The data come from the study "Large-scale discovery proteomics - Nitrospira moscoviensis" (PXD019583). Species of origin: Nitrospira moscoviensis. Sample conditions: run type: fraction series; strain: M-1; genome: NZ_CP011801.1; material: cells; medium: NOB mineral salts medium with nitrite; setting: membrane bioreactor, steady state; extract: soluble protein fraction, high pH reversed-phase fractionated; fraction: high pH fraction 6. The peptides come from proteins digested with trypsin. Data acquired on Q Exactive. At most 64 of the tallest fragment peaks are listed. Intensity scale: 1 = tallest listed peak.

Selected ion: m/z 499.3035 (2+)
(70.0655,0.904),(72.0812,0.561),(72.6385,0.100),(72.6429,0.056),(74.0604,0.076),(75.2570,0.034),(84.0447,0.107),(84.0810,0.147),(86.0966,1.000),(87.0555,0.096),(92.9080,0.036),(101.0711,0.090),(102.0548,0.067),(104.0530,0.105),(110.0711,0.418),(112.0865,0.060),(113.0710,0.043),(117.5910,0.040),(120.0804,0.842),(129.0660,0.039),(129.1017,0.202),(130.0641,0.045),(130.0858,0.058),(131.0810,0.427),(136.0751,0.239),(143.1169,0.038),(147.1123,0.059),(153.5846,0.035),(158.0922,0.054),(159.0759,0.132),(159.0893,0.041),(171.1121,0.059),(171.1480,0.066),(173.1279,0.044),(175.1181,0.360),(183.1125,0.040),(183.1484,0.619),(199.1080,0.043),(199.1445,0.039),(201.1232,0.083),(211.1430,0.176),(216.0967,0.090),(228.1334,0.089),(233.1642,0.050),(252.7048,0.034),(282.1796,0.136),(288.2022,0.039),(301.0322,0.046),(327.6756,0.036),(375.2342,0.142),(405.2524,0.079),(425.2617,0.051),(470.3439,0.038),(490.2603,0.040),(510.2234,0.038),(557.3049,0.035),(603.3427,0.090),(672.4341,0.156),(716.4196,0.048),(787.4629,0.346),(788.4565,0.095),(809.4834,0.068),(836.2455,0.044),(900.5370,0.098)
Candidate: PIALLDSLR
Estimated confidence: high
Could also be: nothing close
Modifications: none; Molecular formula: C45H80N12O13; Calculated monoisotopic mass: 996.5968 Da; Precursor mass error: -4.3 ppm; Matched intensity: 44%; Bond coverage: 7 of 8; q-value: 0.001; Protein: Phosphoribosylformylglycinamidine synthase subunit PurL (purL, A0A0K2G9U4); Protein positions: 120-128; Organism: Nitrospira moscoviensis; Observed mass: 996.592 Da; Residues the ladder does not order: P1-I2
Annotated peaks: immonium P = 70.0655 | immonium L/I = 86.0966 | immonium R-NH3 = 112.0865 | y1-NH3 = 158.0922 | internal-SL-CO = 173.1279 | y1 = 175.1181 | internal-SL-H2O = 183.1125 | a2 = 183.1484 | internal-SL = 201.1232 | b2 = 211.1430 | b3 = 282.1796 | y2 = 288.2022 | y3 = 375.2342 | y4 = 490.2603 | y5 = 603.3427 | y6 = 716.4196 | y7 = 787.4629